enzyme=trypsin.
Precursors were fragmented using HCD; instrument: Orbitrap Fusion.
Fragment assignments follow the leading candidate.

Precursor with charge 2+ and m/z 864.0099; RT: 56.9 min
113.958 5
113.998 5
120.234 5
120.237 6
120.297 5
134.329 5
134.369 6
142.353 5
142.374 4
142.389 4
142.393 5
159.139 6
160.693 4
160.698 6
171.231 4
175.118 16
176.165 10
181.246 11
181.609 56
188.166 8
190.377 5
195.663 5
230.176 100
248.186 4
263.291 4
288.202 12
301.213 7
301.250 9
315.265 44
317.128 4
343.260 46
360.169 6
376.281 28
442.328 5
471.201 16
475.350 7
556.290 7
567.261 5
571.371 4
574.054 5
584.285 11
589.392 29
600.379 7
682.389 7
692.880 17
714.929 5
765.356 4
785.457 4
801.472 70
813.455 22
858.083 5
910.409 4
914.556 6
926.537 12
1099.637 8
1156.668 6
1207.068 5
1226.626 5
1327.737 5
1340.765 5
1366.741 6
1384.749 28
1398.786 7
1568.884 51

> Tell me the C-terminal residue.
Lysine, written K.

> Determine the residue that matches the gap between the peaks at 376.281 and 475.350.
A residue mass of 99.068, that of valine (V), matches the observed gap of 99.069.

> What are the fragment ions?
376.281 y1+
475.350 y2+
589.392 y3+
801.472 y5+
914.556 y6+
1099.637 y8+
1384.749 y11+
692.880 y11++
343.260 b1+
813.455 b6+
926.537 b7+
1366.741 y11-H2O+
315.265 a1+
785.457 a6+
317.128 MGQ internal

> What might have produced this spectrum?
(tmt)-LPGMGQIPDNVK(tmt)
Confidence in the match: 99%

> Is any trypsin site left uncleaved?
Count: 0.

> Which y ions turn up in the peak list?
y1, y2, y3, y5, y6, y8 and y11.

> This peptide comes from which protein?
Signal recognition particle protein (ffh, P0AGD9), residues 354 to 365.